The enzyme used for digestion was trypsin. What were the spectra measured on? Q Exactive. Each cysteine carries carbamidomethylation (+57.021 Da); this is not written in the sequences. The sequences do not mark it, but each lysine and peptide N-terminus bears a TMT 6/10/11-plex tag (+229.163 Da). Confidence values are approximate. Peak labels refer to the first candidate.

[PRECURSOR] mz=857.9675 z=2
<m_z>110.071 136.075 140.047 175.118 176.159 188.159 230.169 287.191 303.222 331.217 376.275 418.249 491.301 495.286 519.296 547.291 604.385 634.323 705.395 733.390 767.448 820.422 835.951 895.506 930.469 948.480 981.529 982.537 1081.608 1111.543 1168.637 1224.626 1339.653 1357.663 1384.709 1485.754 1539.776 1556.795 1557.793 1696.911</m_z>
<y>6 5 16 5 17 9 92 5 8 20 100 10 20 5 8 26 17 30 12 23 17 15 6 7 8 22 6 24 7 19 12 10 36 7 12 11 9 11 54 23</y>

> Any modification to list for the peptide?
Nope.

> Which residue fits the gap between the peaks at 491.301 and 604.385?
The gap equals 113.084 and corresponds to leucine or isoleucine (L/I), which has a residue mass of 113.084.

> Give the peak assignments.
376.275 [y1], 491.301 [y2], 604.385 [y3], 767.448 [y4], 895.506 [y5], 982.537 [y6], 1081.608 [y7], 1168.637 [y8], 1384.709 [y10], 331.217 [b1], 418.249 [b2], 547.291 [b3], 634.323 [b4], 733.390 [b5], 820.422 [b6], 948.480 [b7], 1111.543 [b8], 1224.626 [b9], 1339.653 [b10], 930.469 [b7-H2O], 303.222 [a1], 519.296 [a3], 705.395 [a5], 136.075 [imm(Y)], 230.169 [intact tag]

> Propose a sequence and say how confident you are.
TSESVSQYLDK 99%

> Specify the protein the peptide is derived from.
Beta-galactosidase (NEMVEDRAFT_v1g167821, A7S8R3), residues 279 to 289.

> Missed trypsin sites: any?
The peptide contains none.

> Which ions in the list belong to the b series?
b1, b2, b3, b4, b5, b6, b7, b8, b9 and b10.

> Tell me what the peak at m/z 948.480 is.
The ion at m/z 948.480 is b7, corresponding to the first 7 residues (TSESVSQ), charge 1+.